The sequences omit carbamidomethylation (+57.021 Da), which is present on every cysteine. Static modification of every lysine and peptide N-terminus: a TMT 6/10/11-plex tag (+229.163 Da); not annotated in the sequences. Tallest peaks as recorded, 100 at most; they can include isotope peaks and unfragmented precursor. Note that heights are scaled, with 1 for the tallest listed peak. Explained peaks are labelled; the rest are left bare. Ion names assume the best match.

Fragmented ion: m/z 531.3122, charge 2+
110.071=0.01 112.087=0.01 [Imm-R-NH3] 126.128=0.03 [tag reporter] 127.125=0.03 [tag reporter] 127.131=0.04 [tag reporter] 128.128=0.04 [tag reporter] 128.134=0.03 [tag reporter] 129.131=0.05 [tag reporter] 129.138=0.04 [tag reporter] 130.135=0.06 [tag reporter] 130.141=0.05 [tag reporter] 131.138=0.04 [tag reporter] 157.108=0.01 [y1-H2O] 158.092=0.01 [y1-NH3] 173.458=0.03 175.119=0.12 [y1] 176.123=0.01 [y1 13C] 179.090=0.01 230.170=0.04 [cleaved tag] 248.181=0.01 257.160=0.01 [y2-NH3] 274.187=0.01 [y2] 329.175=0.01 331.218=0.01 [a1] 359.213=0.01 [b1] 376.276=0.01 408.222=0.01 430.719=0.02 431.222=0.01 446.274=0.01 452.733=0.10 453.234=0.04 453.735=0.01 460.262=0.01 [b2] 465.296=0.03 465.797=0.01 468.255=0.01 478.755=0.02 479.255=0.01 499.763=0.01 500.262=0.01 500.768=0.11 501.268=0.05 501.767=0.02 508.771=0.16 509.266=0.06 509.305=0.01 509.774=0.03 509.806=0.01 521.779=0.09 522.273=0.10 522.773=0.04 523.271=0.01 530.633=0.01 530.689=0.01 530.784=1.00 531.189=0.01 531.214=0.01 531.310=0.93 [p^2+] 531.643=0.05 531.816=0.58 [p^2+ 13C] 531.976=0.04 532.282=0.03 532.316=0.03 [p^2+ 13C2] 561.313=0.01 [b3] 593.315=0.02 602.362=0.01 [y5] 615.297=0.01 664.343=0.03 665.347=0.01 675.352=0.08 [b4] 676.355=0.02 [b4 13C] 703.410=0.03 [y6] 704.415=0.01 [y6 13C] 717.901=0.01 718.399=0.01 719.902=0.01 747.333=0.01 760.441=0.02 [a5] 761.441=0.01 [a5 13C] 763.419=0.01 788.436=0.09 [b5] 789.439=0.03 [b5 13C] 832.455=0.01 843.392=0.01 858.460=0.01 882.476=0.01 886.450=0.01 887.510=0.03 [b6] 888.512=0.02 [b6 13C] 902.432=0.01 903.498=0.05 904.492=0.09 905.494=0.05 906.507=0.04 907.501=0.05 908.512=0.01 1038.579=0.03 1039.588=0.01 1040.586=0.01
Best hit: ETTNLVR - very strong
Molecular formula: C42[13C]4H81N12[15N]O15; Calculated mass: 1060.6080 Da; Mass error: +1.8 ppm; Protein: WD and tetratricopeptide repeats protein 1 (WDTC1, Q8N5D0); Location: 568-574

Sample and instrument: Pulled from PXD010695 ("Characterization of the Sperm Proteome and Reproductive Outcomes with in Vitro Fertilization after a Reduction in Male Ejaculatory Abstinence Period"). The material is from Homo sapiens. Peptides were generated by digestion with trypsin. Instrument and fragmentation method: Orbitrap Fusion, HCD.